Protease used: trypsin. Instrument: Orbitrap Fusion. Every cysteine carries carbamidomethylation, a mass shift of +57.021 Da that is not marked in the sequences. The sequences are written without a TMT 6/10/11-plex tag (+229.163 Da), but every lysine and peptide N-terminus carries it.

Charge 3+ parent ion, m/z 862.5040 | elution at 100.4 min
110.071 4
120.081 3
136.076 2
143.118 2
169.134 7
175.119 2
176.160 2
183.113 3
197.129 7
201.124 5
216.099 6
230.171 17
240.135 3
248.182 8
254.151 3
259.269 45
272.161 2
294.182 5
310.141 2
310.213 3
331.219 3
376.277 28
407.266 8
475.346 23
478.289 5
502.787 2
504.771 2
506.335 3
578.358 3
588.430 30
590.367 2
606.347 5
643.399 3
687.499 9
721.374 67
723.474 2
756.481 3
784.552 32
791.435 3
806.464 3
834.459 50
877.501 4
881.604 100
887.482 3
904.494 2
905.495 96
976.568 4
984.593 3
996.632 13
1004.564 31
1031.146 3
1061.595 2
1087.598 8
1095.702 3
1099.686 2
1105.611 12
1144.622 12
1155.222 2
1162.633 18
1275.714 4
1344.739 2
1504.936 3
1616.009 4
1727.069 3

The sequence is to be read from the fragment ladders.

The precursor ion at m/z 862.5040 carries charge 3+, so its neutral mass is 2584.490 Da.

y series from the C-terminal end, starting value H2O + H+ (19.018):
y1 376.277: +357.259 = K(+229.16)
y2 475.346: +99.069 = V
y3 588.430: +113.084 = L/I
y4 687.499: +99.069 = V
y5 784.552: +97.053 = P
y6 881.604: +97.052 = P
y7 996.632: +115.028 = D
y8 1095.702: +99.070 = V
Subtracting the last y ion from MH+: 1489.80 = an unassigned stretch

b ladder, read from the N-terminal end, beginning with a proton (1.007):
b1 331.219: +330.212 = T with the terminal +229.16
b2 478.289: +147.070 = F
b3 606.347: +128.058 = Q
b4 721.374: +115.027 = D
b5 834.459: +113.085 = L/I
b6 905.495: +71.036 = A
b7 1004.564: +99.069 = V
b8 1105.611: +101.047 = T
b9 1162.633: +57.022 = G
b10 1275.714: +113.081 = L/I

Across the two ladders, b 1275.714 to the complement of y 1095.702: 215.09 = maybe N + T, or Q + S; order not shown

Together the steps give TFQDLAVTGL<215.09>VDPPVLVK, with each open stretch written as its mass. I and L are not distinguished.

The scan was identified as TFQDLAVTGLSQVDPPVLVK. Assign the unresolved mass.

215.09 = SQ (calculated 215.091)
Calculated mass 2584.488 Da; observed 2584.490 Da.

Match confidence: almost certain
Peak assignments: y_1 376.277 | y_2 475.346 | y_3 588.430 | y_4 687.499 | y_5 784.552 | y_6 881.604 | y_7 996.632 | y_8 1095.702 | b_1 331.219 | b_2 478.289 | b_3 606.347 | b_4 721.374 | b_5 834.459 | b_6 905.495 | b_7 1004.564 | b_8 1105.611 | b_9 1162.633 | b_10 1275.714 | b_6-H2O 887.482 | b_8-H2O 1087.598 | b_9-H2O 1144.622 | b_11-H2O 1344.739 | a_5 806.464 | a_6 877.501 | a_7 976.568 | internal PV-CO 169.134 | internal VT-H2O 183.113 | internal PV 197.129 | internal VT 201.124 | internal SQ 216.099 | internal AVT-H2O 254.151 | internal AVT 272.161 | internal PPV 294.182 | internal DPP 310.141 | internal PVL 310.213 | internal PPVL 407.266 | internal PPVLV 506.335 | F immonium 120.081 | intact tag 230.171